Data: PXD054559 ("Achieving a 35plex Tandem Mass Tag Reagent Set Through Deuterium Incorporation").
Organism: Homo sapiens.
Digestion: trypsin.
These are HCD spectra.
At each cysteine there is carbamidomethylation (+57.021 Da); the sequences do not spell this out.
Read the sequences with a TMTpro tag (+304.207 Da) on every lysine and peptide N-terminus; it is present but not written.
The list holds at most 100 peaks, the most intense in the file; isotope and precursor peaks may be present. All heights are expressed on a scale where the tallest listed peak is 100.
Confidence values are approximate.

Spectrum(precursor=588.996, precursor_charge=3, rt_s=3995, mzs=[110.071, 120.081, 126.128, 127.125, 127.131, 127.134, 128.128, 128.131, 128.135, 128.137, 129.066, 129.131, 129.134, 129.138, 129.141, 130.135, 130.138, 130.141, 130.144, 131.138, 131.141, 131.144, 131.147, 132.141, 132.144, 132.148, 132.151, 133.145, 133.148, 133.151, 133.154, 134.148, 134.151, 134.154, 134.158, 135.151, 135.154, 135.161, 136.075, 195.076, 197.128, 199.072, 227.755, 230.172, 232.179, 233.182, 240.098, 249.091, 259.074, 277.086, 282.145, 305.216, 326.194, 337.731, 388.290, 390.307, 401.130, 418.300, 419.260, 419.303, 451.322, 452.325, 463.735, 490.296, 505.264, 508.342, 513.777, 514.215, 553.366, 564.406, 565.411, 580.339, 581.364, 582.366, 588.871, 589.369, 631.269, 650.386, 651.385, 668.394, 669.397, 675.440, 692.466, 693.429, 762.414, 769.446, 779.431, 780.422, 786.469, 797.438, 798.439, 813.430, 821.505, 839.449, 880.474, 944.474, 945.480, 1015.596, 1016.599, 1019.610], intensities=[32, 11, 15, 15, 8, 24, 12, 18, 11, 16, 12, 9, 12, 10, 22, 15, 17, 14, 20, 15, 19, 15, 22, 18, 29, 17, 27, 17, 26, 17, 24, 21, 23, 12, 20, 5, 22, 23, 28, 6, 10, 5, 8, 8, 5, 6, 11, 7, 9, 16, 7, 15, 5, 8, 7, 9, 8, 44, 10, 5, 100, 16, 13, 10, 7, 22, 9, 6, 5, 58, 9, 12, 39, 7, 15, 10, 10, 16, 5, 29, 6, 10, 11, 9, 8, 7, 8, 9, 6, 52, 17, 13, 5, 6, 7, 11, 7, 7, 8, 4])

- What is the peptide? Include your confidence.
  * LYSEM[+15.9949]EQLK (near certain, 99%)

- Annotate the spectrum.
  126.128,tag reporter
127.125,tag reporter
127.131,tag reporter
127.134,tag reporter
128.128,tag reporter
128.131,tag reporter
128.135,tag reporter
128.137,tag reporter
129.131,tag reporter
129.134,tag reporter
129.138,tag reporter
129.141,tag reporter
130.135,tag reporter
130.138,tag reporter
130.141,tag reporter
130.144,tag reporter
131.138,tag reporter
131.141,tag reporter
131.144,tag reporter
131.147,tag reporter
132.141,tag reporter
132.144,tag reporter
132.148,tag reporter
132.151,tag reporter
133.145,tag reporter
133.148,tag reporter
133.151,tag reporter
133.154,tag reporter
134.148,tag reporter
134.151,tag reporter
134.154,tag reporter
134.158,tag reporter
135.151,tag reporter
135.154,tag reporter
135.161,tag reporter
136.075,Imm-Y
249.091,int EM[+15.9949]-CO
259.074,int EM[+15.9949]-H2O
277.086,int EM[+15.9949]
305.216,whole tag
390.307,a1
418.300,b1
419.303,b1 isotope
451.322,y1
452.325,y1 isotope
553.366,a2
564.406,y2
565.411,y2 isotope
581.364,b2
582.366,b2 isotope
650.386,b3-H2O
651.385,b3-H2O isotope
668.394,b3
669.397,b3 isotope
675.440,y3-NH3
692.466,y3
769.446,a4
779.431,b4-H2O
797.438,b4
798.439,b4 isotope
821.505,y4
880.474,b5-CH4SO
944.474,b5
945.480,b5 isotope